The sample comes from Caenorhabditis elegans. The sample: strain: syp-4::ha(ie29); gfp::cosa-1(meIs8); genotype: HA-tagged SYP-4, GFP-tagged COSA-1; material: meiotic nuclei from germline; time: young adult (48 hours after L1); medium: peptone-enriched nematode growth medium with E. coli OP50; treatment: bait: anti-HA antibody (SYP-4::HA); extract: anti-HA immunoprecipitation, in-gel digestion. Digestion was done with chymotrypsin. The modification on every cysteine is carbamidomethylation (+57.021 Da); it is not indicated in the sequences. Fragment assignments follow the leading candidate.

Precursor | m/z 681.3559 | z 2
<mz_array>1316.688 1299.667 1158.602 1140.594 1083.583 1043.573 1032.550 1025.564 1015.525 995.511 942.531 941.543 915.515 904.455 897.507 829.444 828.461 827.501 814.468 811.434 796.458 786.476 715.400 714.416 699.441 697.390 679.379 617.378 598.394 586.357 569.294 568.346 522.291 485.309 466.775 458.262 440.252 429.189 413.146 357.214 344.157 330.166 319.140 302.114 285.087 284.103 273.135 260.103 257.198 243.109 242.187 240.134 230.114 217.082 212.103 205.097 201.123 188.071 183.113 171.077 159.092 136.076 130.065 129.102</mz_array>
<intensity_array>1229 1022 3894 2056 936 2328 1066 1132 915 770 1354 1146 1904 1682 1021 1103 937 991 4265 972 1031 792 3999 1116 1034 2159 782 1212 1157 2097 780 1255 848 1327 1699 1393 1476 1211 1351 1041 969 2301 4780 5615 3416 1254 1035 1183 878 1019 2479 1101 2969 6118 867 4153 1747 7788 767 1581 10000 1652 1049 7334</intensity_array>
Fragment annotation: {"immonium W": 159.092, "int(VT-18)": 183.113, "int(VT)": 201.123, "y1": 205.097, "int(TQ-18)": 212.103, "b2": 217.082, "int(TQ)": 230.114, "int(LK)": 242.187, "int(QN)": 243.109, "int(KK)": 257.198, "y2-17": 302.114, "y2": 319.140, "b3": 330.166, "int(TQN)": 344.157, "int(DLK)": 357.214, "y3-18": 429.189, "b4-18": 440.252, "b4": 458.262, "int(DLKK)": 485.309, "b9^2": 522.291, "b5-18": 568.346, "b5": 586.357, "b6-18": 697.390, "b6": 715.400, "a7": 786.476, "b7-18": 796.458, "b7": 814.468, "b8-18": 897.507, "y7": 904.455, "b8": 915.515, "y8-17": 1015.525, "b9-18": 1025.564, "y8": 1032.550, "b9": 1043.573, "b10-17": 1140.594}
Putative peptide: TDLKKEVTQNW
Match probability: 0.99
Not ruled out: -
Mass error: -1.1 ppm
Explained intensity: 61%
Bond coverage: 9 of 10
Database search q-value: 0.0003
Protein match: Small-subunit processome (CELE_F27C1.6, P91280)
Species: Caenorhabditis elegans
Residues whose order the peaks leave open: T1-D2